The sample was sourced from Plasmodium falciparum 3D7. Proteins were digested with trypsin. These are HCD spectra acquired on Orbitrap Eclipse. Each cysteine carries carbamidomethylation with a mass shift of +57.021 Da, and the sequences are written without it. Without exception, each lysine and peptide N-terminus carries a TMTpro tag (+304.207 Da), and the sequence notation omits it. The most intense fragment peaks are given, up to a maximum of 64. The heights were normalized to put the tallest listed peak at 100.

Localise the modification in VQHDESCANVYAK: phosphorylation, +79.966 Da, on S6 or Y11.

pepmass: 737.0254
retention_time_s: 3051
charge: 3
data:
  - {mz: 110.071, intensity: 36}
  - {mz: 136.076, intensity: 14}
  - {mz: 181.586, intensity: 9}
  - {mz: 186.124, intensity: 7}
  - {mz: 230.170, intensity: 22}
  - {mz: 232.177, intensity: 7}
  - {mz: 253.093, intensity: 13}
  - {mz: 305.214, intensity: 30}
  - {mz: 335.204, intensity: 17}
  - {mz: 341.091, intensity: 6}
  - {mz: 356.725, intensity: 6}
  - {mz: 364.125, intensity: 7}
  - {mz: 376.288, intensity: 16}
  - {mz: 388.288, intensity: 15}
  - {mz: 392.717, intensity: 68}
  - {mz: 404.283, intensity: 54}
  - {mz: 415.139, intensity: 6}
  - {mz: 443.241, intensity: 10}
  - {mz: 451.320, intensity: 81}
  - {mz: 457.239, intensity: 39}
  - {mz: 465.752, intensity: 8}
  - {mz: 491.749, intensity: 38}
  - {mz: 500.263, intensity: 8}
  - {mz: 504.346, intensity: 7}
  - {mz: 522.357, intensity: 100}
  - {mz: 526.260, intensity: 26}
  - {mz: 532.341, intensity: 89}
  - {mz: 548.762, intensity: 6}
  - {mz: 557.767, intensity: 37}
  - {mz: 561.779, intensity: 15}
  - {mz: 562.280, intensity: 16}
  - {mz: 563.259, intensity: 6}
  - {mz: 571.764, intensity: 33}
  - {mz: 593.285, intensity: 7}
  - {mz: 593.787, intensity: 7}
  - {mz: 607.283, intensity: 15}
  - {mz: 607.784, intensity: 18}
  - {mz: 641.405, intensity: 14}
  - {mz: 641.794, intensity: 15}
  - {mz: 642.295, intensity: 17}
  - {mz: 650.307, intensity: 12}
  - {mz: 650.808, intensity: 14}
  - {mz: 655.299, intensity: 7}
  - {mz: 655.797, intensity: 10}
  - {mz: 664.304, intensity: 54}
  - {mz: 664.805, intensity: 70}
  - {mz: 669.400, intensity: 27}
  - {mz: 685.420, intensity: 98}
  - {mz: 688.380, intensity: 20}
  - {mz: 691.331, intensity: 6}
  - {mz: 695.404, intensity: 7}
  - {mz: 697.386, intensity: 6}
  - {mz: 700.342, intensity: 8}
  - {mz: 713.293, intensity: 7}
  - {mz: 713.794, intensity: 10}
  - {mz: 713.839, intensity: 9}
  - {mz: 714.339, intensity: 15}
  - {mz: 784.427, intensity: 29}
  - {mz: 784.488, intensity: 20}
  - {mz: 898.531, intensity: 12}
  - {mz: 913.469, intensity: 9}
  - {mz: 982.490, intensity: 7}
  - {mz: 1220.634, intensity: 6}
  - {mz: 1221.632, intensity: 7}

Answer: S6 (VQHDES[Phospho]CANVYAK). ion(s): y3+ at 685.420, y4+ at 784.488 and y5+ at 898.531 | fits: S6 | does not fit: Y11.

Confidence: very high
Fragment ions: 451.320 [y1+] | 522.357 [y2+] | 685.420 [y3+] | 784.488 [y4+] | 898.531 [y5+] | 404.283 [b1+] | 532.341 [b2+] | 669.400 [b3+] | 335.204 [b3++] | 784.427 [b4+] | 392.717 [b4++] | 913.469 [b5+] | 457.239 [b5++] | 713.293 [b9++] | 982.490 [b6-H3PO4+] | 491.749 [b6-H3PO4++] | 571.764 [b7-H3PO4++] | 607.283 [b8-H3PO4++] | 664.304 [b9-H3PO4++] | 713.839 [b10-H3PO4++] | 376.288 [a1+] | 504.346 [a2+] | 641.405 [a3+] | 253.093 [int. HD] | 110.071 [immonium H] | 136.076 [immonium Y] | 305.214 [tag ion] | 607.784 [b8-H3PO4++ isotope] | 664.805 [b9-H3PO4++ isotope] | 713.794 [b9++ isotope] | 714.339 [b10-H3PO4++ isotope]